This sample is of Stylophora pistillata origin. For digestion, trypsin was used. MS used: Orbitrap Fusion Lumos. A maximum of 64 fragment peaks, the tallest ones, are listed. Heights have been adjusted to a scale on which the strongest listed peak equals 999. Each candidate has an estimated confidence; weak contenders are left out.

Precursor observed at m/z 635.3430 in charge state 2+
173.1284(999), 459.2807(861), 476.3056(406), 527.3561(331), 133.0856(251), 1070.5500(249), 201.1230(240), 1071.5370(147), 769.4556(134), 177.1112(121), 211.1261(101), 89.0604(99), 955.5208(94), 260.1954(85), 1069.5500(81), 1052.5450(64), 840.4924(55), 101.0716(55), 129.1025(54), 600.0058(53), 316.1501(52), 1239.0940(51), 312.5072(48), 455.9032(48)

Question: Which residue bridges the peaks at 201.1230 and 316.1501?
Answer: The step is 115.0271; aspartate (D) has residue mass 115.0269 and matches it.

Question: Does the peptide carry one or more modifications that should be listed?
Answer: No, nothing to report.

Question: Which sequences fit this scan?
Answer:
- TVDNANQPGLLK (prob. 99%)

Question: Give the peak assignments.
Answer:
Imm-Q: 101.0716
y1-18: 129.1025
a2: 173.1284
b2: 201.1230
y2: 260.1954
b3: 316.1501
y5: 527.3561
y7: 769.4556
y8: 840.4924
y10-17: 1052.5450

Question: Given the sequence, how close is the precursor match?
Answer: Against the calculated m/z of 635.3435, the error is -0.8 ppm.

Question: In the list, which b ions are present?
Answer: b2 and b3.